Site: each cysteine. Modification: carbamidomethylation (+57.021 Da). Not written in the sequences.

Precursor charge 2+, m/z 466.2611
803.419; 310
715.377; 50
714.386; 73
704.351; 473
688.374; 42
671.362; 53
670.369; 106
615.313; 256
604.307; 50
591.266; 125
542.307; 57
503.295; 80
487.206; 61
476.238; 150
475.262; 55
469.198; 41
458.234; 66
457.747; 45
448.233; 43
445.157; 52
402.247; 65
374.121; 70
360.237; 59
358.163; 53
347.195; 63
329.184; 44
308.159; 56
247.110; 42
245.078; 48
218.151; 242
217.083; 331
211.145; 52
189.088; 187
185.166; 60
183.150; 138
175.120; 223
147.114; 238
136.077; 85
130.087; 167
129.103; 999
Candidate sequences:
* KVLDEEAK (confident, 99%)
PTMs: none
Molecular formula: C40H70N10O15
Calculated mass: 930.5022 Da
Mass error: +5.8 ppm
Intensity explained: 58%
Bond coverage: 7 of 7
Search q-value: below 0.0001
Marked peaks: 147.114 -> y1; 218.151 -> y2; 347.195 -> y3; 476.238 -> y4; 591.266 -> y5; 704.351 -> y6; 803.419 -> y7; 129.103 -> y1-H2O; 130.087 -> y1-NH3; 329.184 -> y3-H2O; 211.145 -> b2-NH3; 457.747 -> prec-NH3^2; 358.163 -> internal LDE; 374.121 -> internal DEE; 445.157 -> internal DEEA; 487.206 -> internal LDEE

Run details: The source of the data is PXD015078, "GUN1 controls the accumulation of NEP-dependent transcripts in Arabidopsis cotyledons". The specimen is from Arabidopsis thaliana. Conditions of this sample: strain: Col-0; genotype: wild type; material: seedlings (cotyledons); treatment: lincomycin; time: 6 days after sowing; extract: soluble protein fraction. The peptides result from digestion with trypsin. What were the spectra measured on? Q Exactive.